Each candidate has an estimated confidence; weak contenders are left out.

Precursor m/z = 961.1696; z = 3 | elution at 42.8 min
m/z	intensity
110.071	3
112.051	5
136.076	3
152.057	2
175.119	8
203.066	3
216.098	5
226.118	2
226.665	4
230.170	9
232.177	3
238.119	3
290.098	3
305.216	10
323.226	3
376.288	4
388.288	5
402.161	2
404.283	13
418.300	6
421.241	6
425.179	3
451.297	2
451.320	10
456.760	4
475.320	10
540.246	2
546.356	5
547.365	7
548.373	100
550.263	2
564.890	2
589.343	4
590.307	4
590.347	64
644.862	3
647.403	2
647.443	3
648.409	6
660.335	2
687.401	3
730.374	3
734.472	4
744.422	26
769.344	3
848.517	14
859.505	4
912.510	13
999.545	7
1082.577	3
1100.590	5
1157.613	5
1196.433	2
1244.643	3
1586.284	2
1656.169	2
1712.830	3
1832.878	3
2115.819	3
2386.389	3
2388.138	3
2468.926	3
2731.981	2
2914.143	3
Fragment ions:
451.320  y1
548.373  y2
647.443  y3
734.472  y4
848.517  y6
404.283  b1
475.320  b2
590.347  b3
687.401  b4
744.422  b5
912.510  b7
999.545  b8
1100.590  b9
1157.613  b10
1244.643  b11
1082.577  b9-H2O
376.288  a1
203.066  int(SD)
216.098  int(NT)
226.118  int(GPA)
290.098  int(SDS)
305.216  cleaved tag
First choice: [+304.2071]-VADPGPASTGSNTTASDSLGGSVPK[+304.2071]
Conf.: 0.99
Close rivals: none in contention
Mods: a TMTpro tag on the N-terminus and a TMTpro tag on K25; Elemental formula: C109[13C]14H203N29[15N]4O45; Calculated monoisotopic mass: 2880.4962 Da; Explained intensity: 67%; Protein's organism: Homo sapiens; Order taken from the database: P6-A7, N12-L19

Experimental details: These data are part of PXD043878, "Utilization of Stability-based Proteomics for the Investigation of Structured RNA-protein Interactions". This sample is of Homo sapiens origin. Sample details: strain: LNCaP; material: nuclear lysate. Proteolytic enzyme: trypsin. Fragmentation: HCD; instrument: Orbitrap Exploris 480.